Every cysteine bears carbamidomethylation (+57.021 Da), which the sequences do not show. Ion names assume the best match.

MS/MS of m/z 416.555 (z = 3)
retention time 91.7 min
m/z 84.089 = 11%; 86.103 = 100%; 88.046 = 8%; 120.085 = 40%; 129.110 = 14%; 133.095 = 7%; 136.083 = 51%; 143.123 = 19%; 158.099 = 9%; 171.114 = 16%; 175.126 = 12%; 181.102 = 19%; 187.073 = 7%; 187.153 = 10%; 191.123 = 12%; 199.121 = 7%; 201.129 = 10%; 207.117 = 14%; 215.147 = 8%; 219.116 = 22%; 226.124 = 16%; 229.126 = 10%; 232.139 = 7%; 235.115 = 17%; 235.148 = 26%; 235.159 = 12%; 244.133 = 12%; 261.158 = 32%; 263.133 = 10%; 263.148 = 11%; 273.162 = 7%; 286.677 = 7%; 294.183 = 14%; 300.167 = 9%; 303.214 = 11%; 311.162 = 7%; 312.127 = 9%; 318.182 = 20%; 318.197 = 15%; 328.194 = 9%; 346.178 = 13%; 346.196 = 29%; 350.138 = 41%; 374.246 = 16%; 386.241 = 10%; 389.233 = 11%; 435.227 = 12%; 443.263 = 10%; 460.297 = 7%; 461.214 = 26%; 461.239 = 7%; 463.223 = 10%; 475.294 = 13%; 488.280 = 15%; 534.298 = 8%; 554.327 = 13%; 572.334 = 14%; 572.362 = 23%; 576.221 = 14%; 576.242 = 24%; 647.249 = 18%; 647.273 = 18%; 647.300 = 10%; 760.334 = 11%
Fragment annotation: 129.110 (imm R); 143.123 (a_2); 171.114 (b_2); 232.139 (y_2); 300.167 (b_3-18); 318.182 (b_3); 346.178 (y_3); 389.233 (b_4); 460.297 (a_5); 461.214 (y_4); 488.280 (b_5); 576.242 (y_5); 647.273 (y_6); 760.334 (y_7)
Top candidate: GLFAVIADDNGR
Reliability: 99%
Molecular formula: C54H86N16O18
Bonds covered: 9 of 11
Source protein: Bifunctional DNA-directed RNA polymerase subunit beta-beta' (rpoBC, O25806)
Location: 2491-2502

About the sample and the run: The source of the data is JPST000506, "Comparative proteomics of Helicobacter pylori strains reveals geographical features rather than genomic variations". The enzyme used for digestion was trypsin.